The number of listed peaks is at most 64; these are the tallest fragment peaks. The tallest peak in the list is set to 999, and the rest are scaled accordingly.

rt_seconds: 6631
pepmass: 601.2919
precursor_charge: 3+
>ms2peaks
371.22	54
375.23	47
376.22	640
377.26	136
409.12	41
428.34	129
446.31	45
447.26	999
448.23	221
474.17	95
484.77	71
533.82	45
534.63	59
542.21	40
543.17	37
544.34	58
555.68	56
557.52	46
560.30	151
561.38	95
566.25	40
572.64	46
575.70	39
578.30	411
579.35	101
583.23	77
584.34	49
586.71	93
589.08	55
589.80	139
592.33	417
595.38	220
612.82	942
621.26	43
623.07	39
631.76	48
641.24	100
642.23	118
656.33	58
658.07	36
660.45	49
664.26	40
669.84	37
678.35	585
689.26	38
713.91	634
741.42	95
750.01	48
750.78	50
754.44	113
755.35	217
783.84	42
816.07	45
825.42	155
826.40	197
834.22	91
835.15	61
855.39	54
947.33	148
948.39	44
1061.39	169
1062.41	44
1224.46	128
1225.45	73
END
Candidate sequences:
* NC[Carbamidomethyl]ETDTLINYMAK[TMT6plex] | firm, 99%
Modifications: carbamidomethylation on C2 and a TMT 6/10/11-plex tag on K13
Bonds covered: 7 of 12
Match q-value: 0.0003
Species: Homo sapiens
Observed mass: 1800.854 Da
Peak identities: y4++ 371.22; y1 376.22; y1 isotope 377.26; y5++ 428.34; y2 447.26; y2 isotope 448.23; b8++ 474.17; y6++ 484.77; y3-H2O 560.30; y3 578.30; y3 isotope 579.35; y8++ 592.33; parent-H2O+++ 595.38; b10++ 612.82; b11++ 678.35; b12++ 713.91; y4 741.42; y11-H2O++ 755.35; b7 834.22; b7 isotope 835.15; y5 855.39; b8 947.33; b8 isotope 948.39; b9 1061.39; b9 isotope 1062.41; b10 1224.46; b10 isotope 1225.45

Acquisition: Sample from Homo sapiens. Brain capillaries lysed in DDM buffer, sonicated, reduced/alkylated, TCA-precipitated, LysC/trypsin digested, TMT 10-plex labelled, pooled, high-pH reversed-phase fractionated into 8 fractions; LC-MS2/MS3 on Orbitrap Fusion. Protein digestion was performed with trypsin. How were the spectra acquired? On Orbitrap Fusion, using CID. Low-resolution MS/MS; allow 0.5 m/z on fragment masses.